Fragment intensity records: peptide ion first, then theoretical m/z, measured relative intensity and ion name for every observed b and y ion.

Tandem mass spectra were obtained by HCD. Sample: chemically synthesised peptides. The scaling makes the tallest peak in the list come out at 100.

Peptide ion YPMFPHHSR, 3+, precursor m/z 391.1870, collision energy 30
175.119 29 y1+
200.109 14 y3++
261.123 2 b2+
262.151 16 y2+
268.638 37 y4++
317.164 62 y5++
390.699 22 y6++
399.210 38 y3+
456.219 19 y7++
504.745 16 y8++
536.269 21 y4+
633.322 100 y5+
780.390 26 y6+
911.430 11 y7+

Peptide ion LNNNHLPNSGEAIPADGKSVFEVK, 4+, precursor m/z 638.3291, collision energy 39
147.113 73 y1+
228.134 26 b2+
246.181 69 y2+
297.143 7 b5++
342.177 6 b3+
375.224 7 y3+
392.880 3 y11+++
447.258 12 y8++
456.220 7 b4+
459.233 4 b8++
502.749 8 b9++
504.772 10 y9++
522.292 39 y4+
540.290 19 y10++
588.817 100 y11++
593.279 98 b5+
645.359 9 y12++
706.363 54 b6+
708.393 61 y6+
736.368 4 b14++
803.416 10 b7+
836.488 7 y7+
893.509 34 y8+
917.459 7 b8+
1008.536 30 y9+
1061.512 7 b10+
1079.573 22 y10+
1176.626 90 y11+
1261.592 7 b12+

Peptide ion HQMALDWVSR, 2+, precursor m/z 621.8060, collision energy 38
175.119 26 y1+
262.151 10 y2+
266.125 42 b2+
361.219 8 y3+
397.165 7 b3+
468.202 5 b4+
547.299 100 y4+
581.286 3 b5+
662.326 17 y5+
696.313 6 b6+
775.410 14 y6+
846.447 34 y7+
882.393 2 b7+
977.487 75 y8+
1105.546 35 y9+

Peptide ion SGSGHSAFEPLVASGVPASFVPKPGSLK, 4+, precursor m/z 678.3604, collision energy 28
145.061 1 b2+
147.113 3 y1+
260.197 1 y2+
363.729 1 y7++
409.908 3 y12+++
426.173 1 b5+
430.680 6 b9++
479.207 59 b10++
501.303 6 y5+
530.313 3 y10++
535.749 30 b11++
565.832 1 y11++
584.242 3 b7+
585.283 27 b12++
614.358 100 y12++
617.696 12 y19+++
620.801 11 b13++
629.398 1 y6+
663.893 7 y13++
692.403 24 y14++
726.451 20 y7+
731.311 10 b8+
735.919 39 y15++
742.362 1 b16++
762.423 5 y23+++
771.438 53 y16++
820.972 19 y17++
825.519 4 y8+
860.353 33 b9+
877.514 2 y18++
926.041 2 y19++
957.406 1 b10+
972.588 4 y9+
1059.620 4 y10+
1070.490 25 b11+
1130.657 2 y11+
1169.559 2 b12+
1227.710 19 y12+

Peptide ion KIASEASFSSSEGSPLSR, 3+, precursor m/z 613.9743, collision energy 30
175.119 6 y1+
236.648 13 y4++
242.186 3 b2+
262.151 6 y2+
280.164 2 y5++
313.223 4 b3+
344.187 3 b7++
375.235 5 y3+
416.712 3 y8++
417.721 2 b8++
460.228 2 y9++
461.237 7 b9++
472.288 47 y4+
529.298 4 b5+
548.269 1 b11++
559.320 17 y5+
600.335 10 b6+
616.341 100 y6+
687.367 26 b7+
745.384 32 y7+
832.416 28 y8+
833.402 11 b17++
834.436 21 b8+
919.448 15 y9+
921.468 9 b9+
1006.480 8 y10+
1008.500 7 b10+
1095.532 4 b11+

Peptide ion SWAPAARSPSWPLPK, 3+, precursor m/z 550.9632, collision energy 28
147.113 3 y1+
244.166 23 y2+
274.119 43 b2+
345.156 9 b3+
357.250 1 y3+
454.302 4 y4+
462.738 1 b9++
569.822 1 y10++
605.341 4 y11++
640.382 1 y5+
653.867 100 y12++
689.385 97 y13++
752.888 1 b14++
782.425 1 y14++
824.466 1 y7+
924.469 3 b9+

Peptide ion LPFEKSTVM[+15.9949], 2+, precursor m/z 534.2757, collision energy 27
166.053 17 y1+
211.144 7 b2+
265.122 2 y2+
358.213 1 b3+
429.207 3 y7++
451.753 1 b8++
453.201 1 y4+
477.734 100 y8++
487.255 1 b4+
581.296 4 y5+
615.350 1 b5+
710.339 11 y6+
803.430 1 b7+
857.407 29 y7+
902.498 6 b8+
954.460 10 y8+

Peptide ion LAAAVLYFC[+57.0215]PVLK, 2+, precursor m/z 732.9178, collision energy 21
147.113 9 y1+
185.128 10 b2+
256.166 15 b3+
260.197 5 y2+
327.203 33 b4+
426.271 55 b5+
456.318 17 y4+
520.286 3 y8++
539.355 38 b6+
569.820 2 y9++
605.339 1 y10++
616.349 23 y5+
640.857 6 y11++
676.376 1 y12++
702.419 16 b7+
763.417 47 y6+
849.487 8 b8+
926.480 94 y7+
1009.518 7 b9+
1039.564 100 y8+
1138.633 31 y9+
1205.639 3 b11+
1209.670 9 y10+
1280.707 7 y11+
1318.723 5 b12+
1351.744 1 y12+

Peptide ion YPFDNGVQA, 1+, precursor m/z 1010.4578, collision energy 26
218.114 24 y2+
261.123 23 b2+
317.182 3 y3+
408.192 13 b3+
488.246 7 y5+
523.219 47 b4+
603.273 8 y6+
637.262 45 b5+
694.283 36 b6+
750.342 8 y7+
793.352 100 b7+
847.394 48 y8+
921.410 72 b8+